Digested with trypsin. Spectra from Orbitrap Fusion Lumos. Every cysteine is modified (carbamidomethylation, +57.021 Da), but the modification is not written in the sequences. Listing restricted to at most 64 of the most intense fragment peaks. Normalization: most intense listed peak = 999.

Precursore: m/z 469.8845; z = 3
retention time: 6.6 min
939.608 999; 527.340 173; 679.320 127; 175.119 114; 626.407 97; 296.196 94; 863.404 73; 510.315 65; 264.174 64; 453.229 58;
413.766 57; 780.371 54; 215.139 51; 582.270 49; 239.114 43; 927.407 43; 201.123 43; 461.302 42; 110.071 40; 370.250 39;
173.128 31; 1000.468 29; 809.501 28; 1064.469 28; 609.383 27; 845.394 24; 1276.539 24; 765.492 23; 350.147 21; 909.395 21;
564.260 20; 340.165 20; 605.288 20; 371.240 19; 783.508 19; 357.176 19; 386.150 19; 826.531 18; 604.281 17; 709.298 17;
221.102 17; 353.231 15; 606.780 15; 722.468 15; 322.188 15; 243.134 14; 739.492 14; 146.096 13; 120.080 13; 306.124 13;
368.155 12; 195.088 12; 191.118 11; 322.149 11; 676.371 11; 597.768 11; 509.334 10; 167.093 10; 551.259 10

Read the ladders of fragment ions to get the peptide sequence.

Given a precursor m/z of 469.8845 and a charge of 3+, the neutral mass equals 1406.632 Da.

y series | from C-terminus | start H2O + H+ (19.018):
y1 175.119: +156.101 = R
y2 322.188: +147.069 = F
y3 453.229: +131.041 = M
y4 582.270: +129.041 = E
y5 679.320: +97.050 = P
y6 780.371: +101.051 = T
y7 927.407: +147.036 = M(+15.99)
y8 1064.469: +137.062 = H
Delta (MH+ - last y): 343.17 = a gap, not read here

From these steps alone: [gap 343.17]HM(+15.99)TPEMFR.

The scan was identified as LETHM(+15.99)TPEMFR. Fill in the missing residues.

343.17 = LET (calculated 343.174)
Peptide mass: 1406.632 Da (calculated).

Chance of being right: 0.99
Fragment assignments: y1 at 175.119, y2 at 322.188, y3 at 453.229, y4 at 582.270, y5 at 679.320, y5 2+ at 340.165, y6 at 780.371, y7 at 927.407, y8 at 1064.469, b2 at 243.134, y4-H2O at 564.260, y7-CH4SO at 863.404, y7-H2O at 909.395, y8-CH4SO at 1000.468, y10-H2O at 1276.539, a2 at 215.139, internal-ETH-H2O at 350.147, internal-ETH at 368.155, internal-THM(+15.99) at 386.150, immonium H at 110.071, immonium F at 120.080